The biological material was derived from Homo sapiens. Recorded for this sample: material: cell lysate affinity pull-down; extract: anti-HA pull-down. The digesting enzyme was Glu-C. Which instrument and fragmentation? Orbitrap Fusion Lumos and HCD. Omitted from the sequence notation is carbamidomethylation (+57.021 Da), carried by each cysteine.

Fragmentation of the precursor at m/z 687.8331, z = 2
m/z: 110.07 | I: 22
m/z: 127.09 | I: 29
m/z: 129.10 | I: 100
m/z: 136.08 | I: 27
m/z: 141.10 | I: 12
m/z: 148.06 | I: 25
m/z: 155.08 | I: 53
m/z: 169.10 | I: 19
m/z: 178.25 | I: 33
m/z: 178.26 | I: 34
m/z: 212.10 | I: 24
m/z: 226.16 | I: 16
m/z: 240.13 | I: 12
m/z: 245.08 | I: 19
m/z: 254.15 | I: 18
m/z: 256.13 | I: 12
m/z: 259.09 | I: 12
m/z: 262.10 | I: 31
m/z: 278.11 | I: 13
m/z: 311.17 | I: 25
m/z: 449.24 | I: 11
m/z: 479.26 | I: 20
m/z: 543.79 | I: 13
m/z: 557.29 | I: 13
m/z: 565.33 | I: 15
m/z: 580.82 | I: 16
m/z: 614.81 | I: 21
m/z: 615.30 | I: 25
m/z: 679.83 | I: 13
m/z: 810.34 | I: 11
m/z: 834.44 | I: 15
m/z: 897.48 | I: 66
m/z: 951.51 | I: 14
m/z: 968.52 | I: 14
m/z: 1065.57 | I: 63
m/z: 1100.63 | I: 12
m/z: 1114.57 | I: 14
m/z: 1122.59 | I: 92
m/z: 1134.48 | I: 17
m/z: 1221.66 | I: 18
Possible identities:
#1 KIWHHTFYNE (fairly high, 90%)
Calculated monoisotopic mass: 1373.6517 Da; Error: -0.0 ppm; Explained intensity: 16%; Neutral mass: 1373.652 Da
Identified fragments: 148.06 is y1, 262.10 is y2, 810.34 is y6, 565.33 is b4, 557.29 is b8 2+, 245.08 is y2-NH3, 110.07 is immonium H, 136.08 is immonium Y